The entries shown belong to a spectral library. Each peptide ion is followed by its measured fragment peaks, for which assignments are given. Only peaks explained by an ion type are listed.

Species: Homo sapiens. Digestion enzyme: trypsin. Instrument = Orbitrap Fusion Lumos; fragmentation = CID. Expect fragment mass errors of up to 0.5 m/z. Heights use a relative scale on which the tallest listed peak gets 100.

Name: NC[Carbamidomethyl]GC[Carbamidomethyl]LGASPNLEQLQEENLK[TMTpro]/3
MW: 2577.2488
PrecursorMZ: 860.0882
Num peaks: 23
451.34 56 y1
452.31 9 y1 M+1
564.39 15 y2
605.27 9 b5
678.50 16 y3
679.44 8 y3 M+1
716.32 13 b7-NH3
718.01 9 y9 2+
733.25 16 b7
734.32 8 b7 M+1
758.31 5 b14 2+
803.35 8 b8-NH3
807.51 7 y4
820.38 19 b8
821.34 10 b8 M+1
880.01 22 y12 2+
923.51 15 y13 2+
936.53 7 y5
987.61 6 y15 2+
1064.98 100 b19 2+
1144.63 6 b11
1273.52 6 b12
1274.61 5 b12 M+1
Confidence in the match: 0.99